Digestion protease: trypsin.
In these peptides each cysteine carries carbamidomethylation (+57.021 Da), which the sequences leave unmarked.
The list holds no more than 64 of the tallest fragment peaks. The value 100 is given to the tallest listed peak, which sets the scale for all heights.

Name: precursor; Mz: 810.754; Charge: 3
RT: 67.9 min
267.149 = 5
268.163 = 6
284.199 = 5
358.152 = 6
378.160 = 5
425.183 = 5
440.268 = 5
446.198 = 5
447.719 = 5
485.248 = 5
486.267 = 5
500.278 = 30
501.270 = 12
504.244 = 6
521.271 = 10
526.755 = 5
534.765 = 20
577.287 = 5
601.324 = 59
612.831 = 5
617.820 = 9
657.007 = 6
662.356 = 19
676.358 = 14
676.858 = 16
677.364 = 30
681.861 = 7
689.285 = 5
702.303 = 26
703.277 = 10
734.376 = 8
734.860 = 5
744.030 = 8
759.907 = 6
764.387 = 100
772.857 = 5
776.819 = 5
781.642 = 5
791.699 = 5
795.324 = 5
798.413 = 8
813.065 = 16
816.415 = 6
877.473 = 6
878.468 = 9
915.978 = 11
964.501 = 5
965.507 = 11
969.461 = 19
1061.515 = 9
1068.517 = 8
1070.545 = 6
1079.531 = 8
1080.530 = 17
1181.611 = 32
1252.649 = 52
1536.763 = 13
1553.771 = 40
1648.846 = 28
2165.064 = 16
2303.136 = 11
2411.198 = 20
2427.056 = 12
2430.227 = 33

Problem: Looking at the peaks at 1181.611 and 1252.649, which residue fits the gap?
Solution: Gap: 71.038 | Match: alanine (A) | Residue mass: 71.037

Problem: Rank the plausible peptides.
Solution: NKNEDTPIGVLAVDSIYTPVER
Est. probability: 0.99

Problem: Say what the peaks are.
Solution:
m/z 268.16: internal-PIG
m/z 447.72: b8-H2O 2+
m/z 500.28: y4
m/z 534.77: b10 2+
m/z 601.32: y5
m/z 617.82: b12-H2O 2+
m/z 676.36: b13 2+
m/z 676.86: b13 2+ M+1
m/z 681.86: y12 2+
m/z 702.30: b6
m/z 759.91: y14 2+
m/z 764.39: y6
m/z 877.47: y7
m/z 964.50: y8
m/z 969.46: b9
m/z 1061.52: y9-H2O
m/z 1068.52: b10
m/z 1079.53: y9
m/z 1181.61: b11
m/z 1252.65: b12
m/z 1536.76: b15-NH3
m/z 1553.77: b15
m/z 1648.85: b16-H2O
m/z 2430.23: parent

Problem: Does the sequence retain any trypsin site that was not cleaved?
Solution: Total missed: 1 (after K2).